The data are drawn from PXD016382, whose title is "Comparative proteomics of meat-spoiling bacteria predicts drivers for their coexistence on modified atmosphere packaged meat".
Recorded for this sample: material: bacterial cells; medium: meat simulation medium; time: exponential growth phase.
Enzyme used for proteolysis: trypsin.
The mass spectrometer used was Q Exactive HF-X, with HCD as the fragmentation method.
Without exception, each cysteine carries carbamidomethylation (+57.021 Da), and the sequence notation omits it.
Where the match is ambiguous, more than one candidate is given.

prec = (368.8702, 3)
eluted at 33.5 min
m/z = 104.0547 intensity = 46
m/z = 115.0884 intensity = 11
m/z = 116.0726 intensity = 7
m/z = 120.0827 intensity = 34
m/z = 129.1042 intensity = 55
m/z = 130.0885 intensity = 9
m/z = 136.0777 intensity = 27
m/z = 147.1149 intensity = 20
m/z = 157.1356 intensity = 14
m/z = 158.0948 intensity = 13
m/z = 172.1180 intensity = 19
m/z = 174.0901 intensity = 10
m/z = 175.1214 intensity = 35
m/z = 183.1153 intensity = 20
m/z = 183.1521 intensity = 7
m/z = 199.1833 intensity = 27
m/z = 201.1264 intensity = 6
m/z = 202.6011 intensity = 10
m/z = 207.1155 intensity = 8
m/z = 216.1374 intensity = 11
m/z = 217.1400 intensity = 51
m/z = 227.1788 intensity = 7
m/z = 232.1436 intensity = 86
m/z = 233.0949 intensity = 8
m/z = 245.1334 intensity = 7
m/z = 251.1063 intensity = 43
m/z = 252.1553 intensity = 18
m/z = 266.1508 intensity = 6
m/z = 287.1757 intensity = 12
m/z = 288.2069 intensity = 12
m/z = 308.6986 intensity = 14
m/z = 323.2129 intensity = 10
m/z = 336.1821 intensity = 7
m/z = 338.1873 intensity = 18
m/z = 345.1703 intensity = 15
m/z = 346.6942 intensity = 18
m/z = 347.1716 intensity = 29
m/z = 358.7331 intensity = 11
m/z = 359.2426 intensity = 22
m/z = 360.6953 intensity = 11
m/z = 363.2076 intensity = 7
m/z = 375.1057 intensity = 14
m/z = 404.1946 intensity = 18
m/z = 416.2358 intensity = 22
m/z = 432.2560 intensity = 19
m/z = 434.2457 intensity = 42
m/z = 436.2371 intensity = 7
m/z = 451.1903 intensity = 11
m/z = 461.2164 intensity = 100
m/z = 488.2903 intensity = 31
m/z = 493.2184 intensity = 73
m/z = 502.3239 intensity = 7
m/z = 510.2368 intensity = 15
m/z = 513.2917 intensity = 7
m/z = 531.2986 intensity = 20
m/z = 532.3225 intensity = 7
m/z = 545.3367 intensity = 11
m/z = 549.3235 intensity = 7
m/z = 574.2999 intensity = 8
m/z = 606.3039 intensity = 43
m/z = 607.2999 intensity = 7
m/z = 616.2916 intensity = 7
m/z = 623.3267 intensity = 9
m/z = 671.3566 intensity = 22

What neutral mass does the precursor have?
M = (m/z − 1.00728) × 3 = 1103.589 Da.

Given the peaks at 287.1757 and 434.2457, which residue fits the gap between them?
Spacing 147.0700 -> phenylalanine (F), residue mass 147.0684.

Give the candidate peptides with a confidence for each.
ASKFPLGGN[+0.9840]GR
Match probability: 0.99

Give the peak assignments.
175.1214 → y1
232.1436 → y2
347.1716 → y3
174.0901 → y3(2+)
404.1946 → y4
202.6011 → y4(2+)
461.2164 → y5
574.2999 → y6
671.3566 → y7
336.1821 → y7(2+)
287.1757 → b3
434.2457 → b4
531.2986 → b5
266.1508 → b5(2+)
158.0948 → y1-NH3
416.2358 → b4-H2O
513.2917 → b5-H2O
363.2076 → int SKF
120.0827 → imm(F)

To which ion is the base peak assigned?
m/z 461.2164 is y5: the last 5 residues (GGNGR), charge 1+.

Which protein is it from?
Dihydrolipoyl dehydrogenase (lpdA, A0A1D2LH46, Brochothrix thermosphacta), residues 377 to 387.